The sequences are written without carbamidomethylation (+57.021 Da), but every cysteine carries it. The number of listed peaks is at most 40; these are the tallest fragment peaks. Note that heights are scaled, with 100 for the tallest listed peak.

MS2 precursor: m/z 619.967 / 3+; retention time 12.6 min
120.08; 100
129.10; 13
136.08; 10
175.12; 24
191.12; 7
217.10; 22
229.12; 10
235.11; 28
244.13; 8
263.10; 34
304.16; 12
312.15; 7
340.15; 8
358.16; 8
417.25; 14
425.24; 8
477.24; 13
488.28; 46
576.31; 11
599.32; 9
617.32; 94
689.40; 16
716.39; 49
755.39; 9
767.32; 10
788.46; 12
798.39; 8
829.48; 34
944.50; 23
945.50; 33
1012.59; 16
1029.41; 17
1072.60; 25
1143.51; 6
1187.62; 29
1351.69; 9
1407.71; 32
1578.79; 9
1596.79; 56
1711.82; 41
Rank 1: FDSTGYDKDLVEALER
Estimated confidence: very high, 99%
Mods: none
Matched intensity: 66%
Backbone bonds with an ion: 12 of 15
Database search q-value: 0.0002
Peak annotations:
120.08; 100 imm F
129.10; 13 unknown
136.08; 10 imm Y
175.12; 24 y1
191.12; 7 unknown
217.10; 22 unknown
229.12; 10 int DL
235.11; 28 a2
244.13; 8 int DK
263.10; 34 b2
304.16; 12 y2
312.15; 7 unknown
340.15; 8 unknown
358.16; 8 unknown
417.25; 14 y3
425.24; 8 unknown
477.24; 13 unknown
488.28; 46 y4
576.31; 11 unknown
599.32; 9 y5-H2O
617.32; 94 y5
689.40; 16 unknown
716.39; 49 y6
755.39; 9 unknown
767.32; 10 unknown
788.46; 12 unknown
798.39; 8 y14 2+
829.48; 34 y7
944.50; 23 y8
945.50; 33 unknown
1012.59; 16 unknown
1029.41; 17 b9
1072.60; 25 y9
1143.51; 6 unknown
1187.62; 29 y10
1351.69; 9 unknown
1407.71; 32 y12
1578.79; 9 unknown
1596.79; 56 unknown
1711.82; 41 unknown

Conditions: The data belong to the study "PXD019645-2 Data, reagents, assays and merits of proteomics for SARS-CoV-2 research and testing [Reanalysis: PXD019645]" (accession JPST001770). Proteins were subjected to digestion with trypsin. The experiment used Orbitrap Fusion Lumos as its mass spectrometer.